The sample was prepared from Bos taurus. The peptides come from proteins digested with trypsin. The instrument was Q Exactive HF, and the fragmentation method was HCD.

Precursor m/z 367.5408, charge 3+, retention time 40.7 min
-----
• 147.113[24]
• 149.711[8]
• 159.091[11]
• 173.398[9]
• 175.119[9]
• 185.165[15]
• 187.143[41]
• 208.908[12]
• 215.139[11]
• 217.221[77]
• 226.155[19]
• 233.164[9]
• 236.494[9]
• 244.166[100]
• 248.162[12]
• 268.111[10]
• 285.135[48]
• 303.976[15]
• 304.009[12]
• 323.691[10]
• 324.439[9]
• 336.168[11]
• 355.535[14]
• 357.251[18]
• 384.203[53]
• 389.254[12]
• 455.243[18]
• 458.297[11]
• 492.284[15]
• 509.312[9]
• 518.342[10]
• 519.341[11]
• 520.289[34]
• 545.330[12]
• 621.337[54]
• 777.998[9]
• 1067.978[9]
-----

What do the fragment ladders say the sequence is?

Precursor (3+) at m/z 367.5408: neutral mass 1099.601 Da.

y ions read from the C-terminal end; the starting point is water plus a proton (19.018):
y1 147.113: +128.095 = K
y2 244.166: +97.053 = P
y3 357.251: +113.085 = L/I
y4 458.297: +101.046 = T
y5 545.330: +87.033 = S
What remains between the final y ion and the whole peptide (MH+)? 555.28 = residues not identified by this step

b series, N-terminal end first, starting from the mass of a proton (1.007):
b2 285.135: +284.128 = a gap that fits F + H (order open)
b3 384.203: +99.068 = V
b4 455.243: +71.040 = A

From b 455.243, y 545.330 and the neutral mass: 101.04 = T

Partial sequence: <gap 284.128>VATSTLPK. I and L are not distinguished.

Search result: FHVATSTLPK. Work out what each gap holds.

FH weighs 284.127, for the gap of 284.128.
Total: 1099.603 Da calculated, 1099.601 Da from the precursor.

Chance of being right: 0.99
Explained peaks:
244.166 → y2
384.203 → b3
285.135 → b2
147.113 → y1
226.155 → y2-H2O
455.243 → b4
357.251 → y3
545.330 → y5
458.297 → y4
323.691 → y6(2+)